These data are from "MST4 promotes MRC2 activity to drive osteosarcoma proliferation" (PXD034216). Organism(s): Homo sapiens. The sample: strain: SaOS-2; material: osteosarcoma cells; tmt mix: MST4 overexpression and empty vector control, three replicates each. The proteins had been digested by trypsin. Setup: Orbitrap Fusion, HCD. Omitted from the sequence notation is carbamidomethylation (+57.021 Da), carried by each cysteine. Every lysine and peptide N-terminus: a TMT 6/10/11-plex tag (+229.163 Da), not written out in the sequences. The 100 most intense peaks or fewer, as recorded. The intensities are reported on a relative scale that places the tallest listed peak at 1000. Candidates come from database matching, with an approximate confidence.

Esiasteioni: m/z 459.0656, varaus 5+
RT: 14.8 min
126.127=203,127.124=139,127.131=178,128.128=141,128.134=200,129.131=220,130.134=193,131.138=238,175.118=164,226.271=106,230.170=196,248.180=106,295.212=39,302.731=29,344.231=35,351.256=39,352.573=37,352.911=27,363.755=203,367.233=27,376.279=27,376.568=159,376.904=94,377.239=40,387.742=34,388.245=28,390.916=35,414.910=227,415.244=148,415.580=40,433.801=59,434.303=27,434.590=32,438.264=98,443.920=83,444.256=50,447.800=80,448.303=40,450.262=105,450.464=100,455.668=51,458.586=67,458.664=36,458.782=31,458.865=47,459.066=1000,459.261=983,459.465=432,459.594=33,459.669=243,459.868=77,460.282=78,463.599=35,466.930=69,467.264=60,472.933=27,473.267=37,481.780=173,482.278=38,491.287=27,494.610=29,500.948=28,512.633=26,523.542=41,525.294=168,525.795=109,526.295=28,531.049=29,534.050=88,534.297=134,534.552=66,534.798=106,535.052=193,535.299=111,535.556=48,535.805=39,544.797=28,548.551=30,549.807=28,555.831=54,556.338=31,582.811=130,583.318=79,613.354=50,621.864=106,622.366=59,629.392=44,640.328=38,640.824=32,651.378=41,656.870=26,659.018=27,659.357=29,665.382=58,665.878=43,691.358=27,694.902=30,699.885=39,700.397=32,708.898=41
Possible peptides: {"KRPATDDSSTQNKR": "99%"}
Modifications: only the fixed ones | Calculated mass: 2290.2962 Da | Precursor mass error: -2.0 ppm | Protein: Cyclin-dependent kinase inhibitor 1B (CDKN1B, P46527) | Precursor neutral mass: 2290.292 Da
Annotation:
175.118 y1
387.742 y4²⁺
438.264 y5²⁺
481.780 y6²⁺
525.294 y7²⁺
582.811 y8²⁺
640.328 y9²⁺
376.568 b6³⁺
621.864 b7²⁺
414.910 b7³⁺
665.382 b8²⁺
443.920 b8³⁺
708.898 b9²⁺
472.933 b9³⁺
629.392 y3-NH3
473.267 y6-NH3²⁺
363.755 b2-NH3²⁺
447.800 b4-NH3²⁺
555.831 b6-NH3²⁺
613.354 b7-NH3²⁺
656.870 b8-NH3²⁺
699.885 b9-H2O²⁺
459.066 prec⁵⁺
230.170 whole tag
126.127 reporter
127.124 reporter
127.131 reporter
128.128 reporter
128.134 reporter
129.131 reporter
130.134 reporter
131.138 reporter
376.904 b6³⁺+i
377.239 b6³⁺+2i
388.245 y4²⁺+i
415.244 b7³⁺+i
415.580 b7³⁺+2i
444.256 b8³⁺+i
448.303 b4-NH3²⁺+i
482.278 y6²⁺+i
525.795 y7²⁺+i
526.295 y7²⁺+2i
556.338 b6-NH3²⁺+i
583.318 y8²⁺+i
622.366 b7²⁺+i
640.824 y9²⁺+i
665.878 b8²⁺+i